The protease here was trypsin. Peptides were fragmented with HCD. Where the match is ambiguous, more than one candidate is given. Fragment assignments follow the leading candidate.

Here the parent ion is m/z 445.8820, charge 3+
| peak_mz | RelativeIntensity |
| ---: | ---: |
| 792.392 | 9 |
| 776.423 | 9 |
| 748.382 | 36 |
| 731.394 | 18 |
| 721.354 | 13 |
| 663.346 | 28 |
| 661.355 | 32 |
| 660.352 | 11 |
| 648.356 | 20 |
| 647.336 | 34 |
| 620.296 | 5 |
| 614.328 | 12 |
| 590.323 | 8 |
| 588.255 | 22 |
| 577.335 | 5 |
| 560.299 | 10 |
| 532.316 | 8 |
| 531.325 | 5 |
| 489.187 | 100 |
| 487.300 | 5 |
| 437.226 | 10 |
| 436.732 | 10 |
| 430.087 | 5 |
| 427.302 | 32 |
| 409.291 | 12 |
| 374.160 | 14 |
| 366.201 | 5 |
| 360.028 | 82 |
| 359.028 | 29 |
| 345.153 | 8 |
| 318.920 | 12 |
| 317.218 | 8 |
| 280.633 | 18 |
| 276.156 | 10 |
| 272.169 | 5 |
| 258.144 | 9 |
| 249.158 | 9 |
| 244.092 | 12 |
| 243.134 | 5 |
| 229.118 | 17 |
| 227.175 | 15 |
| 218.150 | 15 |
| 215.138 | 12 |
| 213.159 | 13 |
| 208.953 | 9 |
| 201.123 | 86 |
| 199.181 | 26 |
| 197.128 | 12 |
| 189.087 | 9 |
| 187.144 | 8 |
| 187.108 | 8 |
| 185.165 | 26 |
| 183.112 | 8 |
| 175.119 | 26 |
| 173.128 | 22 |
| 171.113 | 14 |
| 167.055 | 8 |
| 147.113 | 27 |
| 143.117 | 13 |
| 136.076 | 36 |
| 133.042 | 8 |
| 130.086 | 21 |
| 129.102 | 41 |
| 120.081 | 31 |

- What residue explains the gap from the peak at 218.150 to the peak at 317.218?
  Here the gap is 99.068, a match for valine (V) with its residue mass of 99.068.

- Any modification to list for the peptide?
  Yes, specifically carbamidomethylation on C3.

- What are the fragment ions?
  y1 147.113, y2 218.150, y3 317.218, y5 560.299, y6 647.336, y7 748.382, b3 374.160, b4 489.187, b5 588.255, b6²⁺ 345.153, y1-H2O 129.102, y1-NH3 130.086, y2-NH3 201.123, imm C(cam) 133.042

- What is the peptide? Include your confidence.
  RGC(cam)DVTSNEVAK
Match probability: 99%